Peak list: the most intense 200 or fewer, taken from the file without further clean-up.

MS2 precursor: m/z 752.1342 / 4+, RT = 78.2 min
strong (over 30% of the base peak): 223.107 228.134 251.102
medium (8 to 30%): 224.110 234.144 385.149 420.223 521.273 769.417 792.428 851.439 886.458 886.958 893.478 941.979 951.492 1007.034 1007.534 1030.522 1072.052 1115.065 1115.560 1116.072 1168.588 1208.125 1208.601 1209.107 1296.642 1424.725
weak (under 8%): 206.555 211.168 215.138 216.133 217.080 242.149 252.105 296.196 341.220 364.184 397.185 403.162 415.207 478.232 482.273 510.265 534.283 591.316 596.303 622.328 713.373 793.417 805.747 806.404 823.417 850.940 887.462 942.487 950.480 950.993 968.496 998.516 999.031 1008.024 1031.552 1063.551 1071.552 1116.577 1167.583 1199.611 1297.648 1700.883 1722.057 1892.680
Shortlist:
#1 SYLNIWSELQAYIKEHHTTGLTWSK (near certain, 99%)
Molecular formula: C139H205N35O40 | Calculated mass: 3004.5083 Da | Mass error: -0.2 ppm | Share of listed intensity explained: 76% | Backbone bonds with an ion: 20 of 24 | Order not fixed by the main ion series: S1-Y2, T19-L21, S24-K25
Marked peaks:
223.107,a2
251.102,b2
228.134,int(LN)
1115.065,y19 2+
1115.560,y19 2+ 13C
1208.125,y20 2+
886.458,y15 2+
941.979,y16-NH3 2+
1007.034,y17 2+
893.478,y8
1007.534,y17 2+ 13C
224.110,a2 13C
1072.052,y18 2+ 13C
886.958,y15 2+ 13C
420.223,y3
851.439,y14 2+ 13C
234.144,y2
385.149,int(WSE-H2O)
1030.522,y9
792.428,y7
1296.642,y11
521.273,y4
1424.725,y12
769.417,y13 2+
364.184,b3
1071.552,y18 2+
850.940,y14 2+
942.487,y16-NH3 2+ 13C
478.232,b4
998.516,y17-NH3 2+
950.480,y16 2+
403.162,int(WSE)
1167.583,y10
805.747,y20 3+
242.149,int(LQ)
1700.883,y14
887.462,y15 2+ 13C2
1297.648,y11 13C
591.316,b5
215.138,int(LT)
1199.611,y20-NH3 2+
341.220,int(LNI)
397.185,int(HTTG)
217.080,int(SE)
252.105,b2 13C
216.133,y2-H2O

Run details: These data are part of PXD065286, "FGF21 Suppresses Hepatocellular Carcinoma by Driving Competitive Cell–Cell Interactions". Biological source: Canis lupus familiaris. Sample conditions: strain: MDCK; material: cells; genotype: FLAG-tagged ASK1 stable expression with tetracycline-inducible Scrib shRNA; extract: biotin switch, anti-FLAG immunoprecipitation of ASK1, trypsin digest. Digestion was done with trypsin. The spectra were recorded on Q Exactive.